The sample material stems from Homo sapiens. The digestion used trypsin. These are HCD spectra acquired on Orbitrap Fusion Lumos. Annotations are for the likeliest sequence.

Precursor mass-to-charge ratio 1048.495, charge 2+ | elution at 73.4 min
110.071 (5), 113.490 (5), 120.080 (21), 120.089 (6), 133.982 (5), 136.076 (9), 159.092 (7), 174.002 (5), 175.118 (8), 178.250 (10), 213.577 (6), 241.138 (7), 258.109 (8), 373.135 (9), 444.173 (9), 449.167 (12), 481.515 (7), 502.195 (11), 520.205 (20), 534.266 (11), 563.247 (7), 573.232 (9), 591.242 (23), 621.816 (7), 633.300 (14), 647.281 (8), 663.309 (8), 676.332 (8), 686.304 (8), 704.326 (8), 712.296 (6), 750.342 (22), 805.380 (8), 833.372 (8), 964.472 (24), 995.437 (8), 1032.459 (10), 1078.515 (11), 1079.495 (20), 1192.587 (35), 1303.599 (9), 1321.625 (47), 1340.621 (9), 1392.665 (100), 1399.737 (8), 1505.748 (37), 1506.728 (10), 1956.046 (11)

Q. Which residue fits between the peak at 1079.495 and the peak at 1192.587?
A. Taking the difference yields 113.092, in agreement with leucine or isoleucine (L/I), residue mass 113.084.

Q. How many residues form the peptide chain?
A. The peptide has 19 residues.

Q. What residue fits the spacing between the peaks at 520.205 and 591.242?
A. Gap of 71.037 observed, consistent with residue mass 71.037 for alanine (A).

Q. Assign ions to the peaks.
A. 1392.67 [y12], 1321.63 [y11], 1505.75 [y13], 1192.59 [y10], 964.47 [y8], 591.24 [b6], 750.34 [y6], 120.08 [imm F], 520.21 [b5], 1079.50 [y9], 449.17 [internal AFDD], 502.20 [b5-H2O], 534.27 [y4], 573.23 [b6-H2O], 136.08 [imm Y], 676.33 [a7], 704.33 [b7], 663.31 [y5], 563.25 [a6]

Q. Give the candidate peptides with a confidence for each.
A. AAFDDAIAELDTLSEESYK[Label:13C(6)15N(2)]
Match confidence: confident, 99%